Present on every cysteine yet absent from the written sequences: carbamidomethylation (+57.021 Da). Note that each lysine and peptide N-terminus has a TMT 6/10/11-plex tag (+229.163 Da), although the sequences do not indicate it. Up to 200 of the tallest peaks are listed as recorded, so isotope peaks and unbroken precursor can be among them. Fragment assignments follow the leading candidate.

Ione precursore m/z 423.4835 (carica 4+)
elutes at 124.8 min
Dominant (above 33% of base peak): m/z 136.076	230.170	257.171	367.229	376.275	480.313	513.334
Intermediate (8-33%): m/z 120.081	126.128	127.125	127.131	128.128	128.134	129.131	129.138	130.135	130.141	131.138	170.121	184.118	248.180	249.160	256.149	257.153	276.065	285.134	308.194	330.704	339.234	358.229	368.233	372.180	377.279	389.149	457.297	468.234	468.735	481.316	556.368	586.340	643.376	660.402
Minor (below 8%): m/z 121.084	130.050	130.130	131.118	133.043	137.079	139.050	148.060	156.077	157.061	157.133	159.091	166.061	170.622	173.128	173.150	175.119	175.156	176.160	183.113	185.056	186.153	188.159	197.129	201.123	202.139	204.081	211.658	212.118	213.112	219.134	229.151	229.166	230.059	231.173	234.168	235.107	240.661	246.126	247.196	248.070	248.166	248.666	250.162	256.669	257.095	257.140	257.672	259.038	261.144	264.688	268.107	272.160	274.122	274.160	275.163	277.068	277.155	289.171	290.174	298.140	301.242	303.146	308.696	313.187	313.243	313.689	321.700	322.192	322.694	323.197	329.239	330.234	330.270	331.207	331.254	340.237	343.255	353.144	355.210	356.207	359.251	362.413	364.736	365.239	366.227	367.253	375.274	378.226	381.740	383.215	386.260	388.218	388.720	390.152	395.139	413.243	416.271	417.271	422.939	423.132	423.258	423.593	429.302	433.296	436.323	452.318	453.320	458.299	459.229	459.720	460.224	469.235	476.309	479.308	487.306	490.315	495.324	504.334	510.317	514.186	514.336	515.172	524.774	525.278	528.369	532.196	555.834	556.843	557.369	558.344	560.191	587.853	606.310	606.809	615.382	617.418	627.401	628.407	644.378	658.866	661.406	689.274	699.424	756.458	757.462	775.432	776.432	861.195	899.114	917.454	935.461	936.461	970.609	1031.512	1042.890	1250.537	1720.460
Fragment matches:
y1: 376.28
y2: 513.33
y2++: 257.17
y3: 660.40
y3++: 330.70
y4: 775.43
y4++: 388.22
y5: 935.46
y5++: 468.23
y6++: 524.77
y7++: 606.31
b1: 367.23
b1++: 184.12
b2: 480.31
b2++: 240.66
b3: 643.38
b3++: 322.19
b4: 756.46
b6: 1031.51
y1-NH3: 359.25
y2-H2O: 495.32
y5-H2O: 917.45
y5-H2O++: 459.23
y5-NH3++: 459.72
b3-H2O++: 313.19
a1: 339.23
a2: 452.32
a3: 615.38
int IC-CO: 246.13
int CD-CO: 248.07
int LY-CO: 249.16
int FH-CO: 257.14
int IC: 274.12
int CD: 276.07
int LY: 277.16
int FH: 285.13
int ICD: 389.15
int CDF: 423.13
int CDFH: 560.19
F immonium: 120.08
C(cam) immonium: 133.04
Y immonium: 136.08
tag ion: 230.17
reporter: 126.13
reporter: 127.13
reporter: 127.13
reporter: 128.13
reporter: 128.13
reporter: 129.13
reporter: 129.14
reporter: 130.13
reporter: 130.14
reporter: 130.14
reporter: 131.14
F immonium 13C: 121.08
Y immonium 13C: 137.08
tag ion 13C: 231.17
int LY-CO 13C: 250.16
y2++ 13C: 257.67
int CD 13C: 277.07
b3-H2O++ 13C: 313.69
b3++ 13C: 322.69
y3++ 13C: 331.21
a1 13C: 340.24
b1 13C: 368.23
y1 13C: 377.28
y4++ 13C: 388.72
int ICD 13C: 390.15
a2 13C: 453.32
y5-NH3++ 13C: 460.22
y5++ 13C: 468.74
y5++ 13C2: 469.24
b2 13C: 481.32
y2 13C: 514.34
y6++ 13C: 525.28
y7++ 13C: 606.81
b3 13C: 644.38
y3 13C: 661.41
b4 13C: 757.46
y4 13C: 776.43
y5 13C: 936.46
Likeliest peptide: HLYICDFHK (0.99)
Modifications: only the fixed ones
Molecular formula: C73[13C]8H121N17[15N]2O18S
Theoretical neutral mass: 1689.9067 Da
Precursor error: -1.1 ppm
Explained intensity: 72%
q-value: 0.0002
From protein: Histone deacetylase complex subunit SAP30L (SAP30L, Q9HAJ7)
Location: 70-78
Taxon: Homo sapiens
Neutral mass: 1689.905 Da

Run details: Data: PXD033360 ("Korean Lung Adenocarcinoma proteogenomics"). The biological source of the sample is Homo sapiens. Sample details: material: lung tissue; clinical group: never-smoker lung adenocarcinoma without EGFR or ALK alteration; extract: tryptic peptides, high-pH reversed-phase fraction, global proteome; fraction: 13. Digested with trypsin. Data were collected with HCD fragmentation on Q Exactive.